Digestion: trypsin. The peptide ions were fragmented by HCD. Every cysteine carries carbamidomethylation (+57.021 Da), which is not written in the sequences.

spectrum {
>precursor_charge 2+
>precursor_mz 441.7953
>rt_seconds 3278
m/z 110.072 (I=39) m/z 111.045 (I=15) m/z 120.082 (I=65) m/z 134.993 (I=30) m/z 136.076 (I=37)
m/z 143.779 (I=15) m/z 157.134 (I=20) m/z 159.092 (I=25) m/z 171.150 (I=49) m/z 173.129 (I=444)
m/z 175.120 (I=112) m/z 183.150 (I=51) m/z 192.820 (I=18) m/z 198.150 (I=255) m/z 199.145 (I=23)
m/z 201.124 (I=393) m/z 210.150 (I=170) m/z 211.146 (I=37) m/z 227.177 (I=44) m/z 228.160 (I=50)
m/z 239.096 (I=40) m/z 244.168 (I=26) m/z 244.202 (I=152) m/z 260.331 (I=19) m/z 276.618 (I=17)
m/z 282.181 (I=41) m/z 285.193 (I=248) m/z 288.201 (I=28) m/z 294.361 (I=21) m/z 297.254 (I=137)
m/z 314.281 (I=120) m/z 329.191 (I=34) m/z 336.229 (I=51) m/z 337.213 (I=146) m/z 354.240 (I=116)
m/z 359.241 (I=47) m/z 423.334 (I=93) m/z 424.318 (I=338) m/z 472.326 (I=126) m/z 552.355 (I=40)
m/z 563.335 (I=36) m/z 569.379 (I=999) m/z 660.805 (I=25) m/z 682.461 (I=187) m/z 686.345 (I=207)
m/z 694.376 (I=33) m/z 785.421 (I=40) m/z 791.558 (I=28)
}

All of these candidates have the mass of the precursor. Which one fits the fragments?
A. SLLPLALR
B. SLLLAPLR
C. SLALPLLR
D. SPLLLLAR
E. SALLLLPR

Choose A, SLLPLALR.

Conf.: high, 99%
Peak identities:
- 173.129: a2
- 175.120: y1
- 183.150: internal LP-CO
- 201.124: b2
- 211.146: internal LP
- 227.177: internal LL
- 282.181: internal PLA
- 285.193: y5^2
- 288.201: y2
- 359.241: y3
- 472.326: y4
- 552.355: y5-NH3
- 569.379: y5
- 682.461: y6